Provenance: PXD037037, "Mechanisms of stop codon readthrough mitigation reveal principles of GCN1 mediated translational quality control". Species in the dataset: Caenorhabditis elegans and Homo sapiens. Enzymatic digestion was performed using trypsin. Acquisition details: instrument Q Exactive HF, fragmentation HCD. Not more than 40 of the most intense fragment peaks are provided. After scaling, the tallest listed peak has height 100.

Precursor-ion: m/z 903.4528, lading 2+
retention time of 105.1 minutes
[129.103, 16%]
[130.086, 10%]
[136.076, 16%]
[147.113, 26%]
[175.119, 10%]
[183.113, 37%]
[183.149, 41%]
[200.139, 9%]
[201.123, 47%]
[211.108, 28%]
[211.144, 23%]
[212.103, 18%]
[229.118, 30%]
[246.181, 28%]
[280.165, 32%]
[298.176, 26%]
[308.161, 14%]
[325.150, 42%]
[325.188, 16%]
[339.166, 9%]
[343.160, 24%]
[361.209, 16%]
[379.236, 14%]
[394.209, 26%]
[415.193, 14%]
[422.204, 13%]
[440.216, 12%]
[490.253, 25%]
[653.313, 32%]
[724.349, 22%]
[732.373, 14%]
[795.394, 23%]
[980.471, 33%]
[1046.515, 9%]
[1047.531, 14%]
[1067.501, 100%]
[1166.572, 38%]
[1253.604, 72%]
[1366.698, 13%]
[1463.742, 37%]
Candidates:
1. EVNPLSVSGQAAYEDVK 0.99
Modified residues: none | Error: +3.7 ppm | Share of listed intensity explained: 85% | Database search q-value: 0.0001 | Residues whose order the peaks leave open: E1-V2, G9-Q10
Peaks accounted for:
129.103,y1-H2O
130.086,y1-NH3
136.076,imm(Y)
147.113,y1
183.149,int(PL-CO)
201.123,a2
211.108,b2-H2O
211.144,int(PL)
212.103,int(NP)
229.118,b2
246.181,y2
280.165,int(PLS-H2O)
298.176,int(PLS)
325.150,b3-H2O
325.188,int(NPL)
343.160,b3
361.209,y3
422.204,b4-H2O
440.216,b4
490.253,y4
653.313,y5
724.349,y6
732.373,y14++
795.394,y7
980.471,y9
1067.501,y10
1166.572,y11
1253.604,y12
1366.698,y13
1463.742,y14